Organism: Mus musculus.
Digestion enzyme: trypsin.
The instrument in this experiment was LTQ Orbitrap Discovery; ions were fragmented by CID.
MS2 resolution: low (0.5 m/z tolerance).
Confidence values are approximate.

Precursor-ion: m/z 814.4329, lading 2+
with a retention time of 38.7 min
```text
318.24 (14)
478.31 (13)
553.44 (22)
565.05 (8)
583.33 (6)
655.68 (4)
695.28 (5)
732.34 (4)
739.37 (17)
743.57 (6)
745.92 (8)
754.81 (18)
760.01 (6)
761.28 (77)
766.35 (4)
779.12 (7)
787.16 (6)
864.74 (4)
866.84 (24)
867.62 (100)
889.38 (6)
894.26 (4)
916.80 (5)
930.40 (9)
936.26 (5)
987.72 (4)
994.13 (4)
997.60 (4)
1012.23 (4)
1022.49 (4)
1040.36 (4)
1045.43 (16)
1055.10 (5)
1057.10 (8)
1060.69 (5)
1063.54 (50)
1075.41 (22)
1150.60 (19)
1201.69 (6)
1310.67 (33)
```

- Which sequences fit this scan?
  ALELRGVQPVSC[Carbamidomethyl]PTT, 0.99

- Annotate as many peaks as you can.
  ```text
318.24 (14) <y3>
478.31 (13) <y4>
553.44 (22) <unassigned>
565.05 (8) <y5>
583.33 (6) <b5>
655.68 (4) <unassigned>
695.28 (5) <unassigned>
732.34 (4) <unassigned>
739.37 (17) <b7>
743.57 (6) <unassigned>
745.92 (8) <unassigned>
754.81 (18) <b14²⁺>
760.01 (6) <unassigned>
761.28 (77) <y7>
766.35 (4) <unassigned>
779.12 (7) <y14²⁺>
787.16 (6) <unassigned>
864.74 (4) <unassigned>
866.84 (24) <unassigned>
867.62 (100) <b8>
889.38 (6) <y8>
894.26 (4) <unassigned>
916.80 (5) <unassigned>
930.40 (9) <unassigned>
936.26 (5) <unassigned>
987.72 (4) <unassigned>
994.13 (4) <unassigned>
997.60 (4) <unassigned>
1012.23 (4) <unassigned>
1022.49 (4) <unassigned>
1040.36 (4) <unassigned>
1045.43 (16) <y10>
1055.10 (5) <unassigned>
1057.10 (8) <unassigned>
1060.69 (5) <unassigned>
1063.54 (50) <b10>
1075.41 (22) <unassigned>
1150.60 (19) <b11>
1201.69 (6) <y11>
1310.67 (33) <b12>
```